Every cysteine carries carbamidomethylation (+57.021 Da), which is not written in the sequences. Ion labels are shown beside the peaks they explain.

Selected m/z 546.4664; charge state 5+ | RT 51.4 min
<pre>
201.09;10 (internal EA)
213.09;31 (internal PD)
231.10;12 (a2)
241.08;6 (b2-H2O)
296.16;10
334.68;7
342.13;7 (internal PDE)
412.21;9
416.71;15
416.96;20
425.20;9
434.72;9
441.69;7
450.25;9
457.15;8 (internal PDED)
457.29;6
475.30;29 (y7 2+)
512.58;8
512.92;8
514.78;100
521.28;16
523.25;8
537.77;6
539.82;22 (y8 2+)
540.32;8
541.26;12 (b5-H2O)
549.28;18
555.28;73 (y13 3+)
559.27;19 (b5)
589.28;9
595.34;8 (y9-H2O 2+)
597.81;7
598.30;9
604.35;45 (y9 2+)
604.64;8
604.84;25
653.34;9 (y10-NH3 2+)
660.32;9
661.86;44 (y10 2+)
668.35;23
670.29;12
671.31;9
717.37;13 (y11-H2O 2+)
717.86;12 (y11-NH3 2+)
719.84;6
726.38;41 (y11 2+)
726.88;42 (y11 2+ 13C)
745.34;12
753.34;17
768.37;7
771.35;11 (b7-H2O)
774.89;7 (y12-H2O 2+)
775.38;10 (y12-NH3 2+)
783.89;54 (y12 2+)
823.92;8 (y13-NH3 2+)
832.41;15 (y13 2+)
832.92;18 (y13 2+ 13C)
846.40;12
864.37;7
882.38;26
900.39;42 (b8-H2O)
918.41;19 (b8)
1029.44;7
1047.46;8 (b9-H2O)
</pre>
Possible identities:
#1 EEAKTETEFPDEDEETRLYRLK (probable)
Monoisotopic mass: 2727.2875 Da | Error: +3.0 ppm | Share of listed intensity explained: 57% | Bond coverage: 9 of 21 | Source protein: RNA-binding protein 33 (RBM33, Q96EV2) | Protein positions: 772-793 | Protein's organism: Homo sapiens | Stretches of unproven order: E1-T5, E6-E8, T16-K22

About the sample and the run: Origin (species): Homo sapiens. Sample details: strain: U2OS; extract: His10-SUMO-2 conjugate purification (denaturing). Cleavage enzyme: trypsin. MS/MS fragmentation: HCD.